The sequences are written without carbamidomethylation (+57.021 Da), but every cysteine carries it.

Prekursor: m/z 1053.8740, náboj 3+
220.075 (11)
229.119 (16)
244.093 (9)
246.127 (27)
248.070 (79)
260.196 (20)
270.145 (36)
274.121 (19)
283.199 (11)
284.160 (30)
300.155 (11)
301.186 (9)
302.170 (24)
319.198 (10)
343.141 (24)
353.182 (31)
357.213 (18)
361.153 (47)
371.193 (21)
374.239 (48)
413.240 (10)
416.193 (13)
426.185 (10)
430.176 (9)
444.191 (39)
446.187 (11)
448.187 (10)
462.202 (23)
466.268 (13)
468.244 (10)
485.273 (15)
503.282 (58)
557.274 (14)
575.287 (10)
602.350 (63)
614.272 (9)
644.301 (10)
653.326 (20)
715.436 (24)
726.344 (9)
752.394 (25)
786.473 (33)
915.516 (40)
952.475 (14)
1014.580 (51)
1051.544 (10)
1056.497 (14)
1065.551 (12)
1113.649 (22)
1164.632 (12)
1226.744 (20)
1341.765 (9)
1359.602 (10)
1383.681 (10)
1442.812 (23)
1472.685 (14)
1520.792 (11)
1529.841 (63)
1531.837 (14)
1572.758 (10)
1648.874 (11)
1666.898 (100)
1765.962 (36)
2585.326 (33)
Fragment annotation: int(SC-CO) (220.075); int(DL) (229.119); int(EN) (244.093); int(CL-CO) (246.127); int(SC) (248.070); y2 (260.196); int(CL) (274.121); b3-H2O (284.160); int(VEA) (300.155); b3 (302.170); int(LSC-H2O) (343.141); y3-NH3 (357.213); int(LSC) (361.153); y3 (374.239); int(VEAI) (413.240); b4-H2O (444.191); int(SCLS) (448.187); b4 (462.202); y4-H2O (485.273); y4 (503.282); b5-H2O (557.274); b5 (575.287); y5 (602.350); b6-H2O (644.301); y6 (715.436); y7 (786.473); y8 (915.516); y9 (1014.580); y10 (1113.649); y11 (1226.744); y12 (1341.765); y13 (1442.812); y29-H2O++ (1520.792); y14 (1529.841); y15-H2O (1648.874); y15 (1666.898); y16 (1765.962); y25 (2585.326)
ID: TLSCLSTSTDAASVVHSTDLVVEAIVENLK
Confidence in the match: 0.99
Calculated monoisotopic mass: 3158.6017 Da; Error: -0.5 ppm; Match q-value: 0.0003; Source protein: Hydroxyacyl-coenzyme A dehydrogenase, mitochondrial (Hadh, Q61425); Taxon: Mus musculus; Observed mass: 3158.600 Da; Residues whose order the peaks leave open: T1-S3, S6-V14, L29-K30

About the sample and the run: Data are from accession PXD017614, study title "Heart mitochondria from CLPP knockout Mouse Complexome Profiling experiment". Organism(s): Mus musculus. The sample: material: heart mitochondria; extract: digitonin, BN-PAGE gel slices. Digested with trypsin. Run on Q Exactive. Processing: isotope clusters collapsed and converted to charge 1; other peaks left as measured.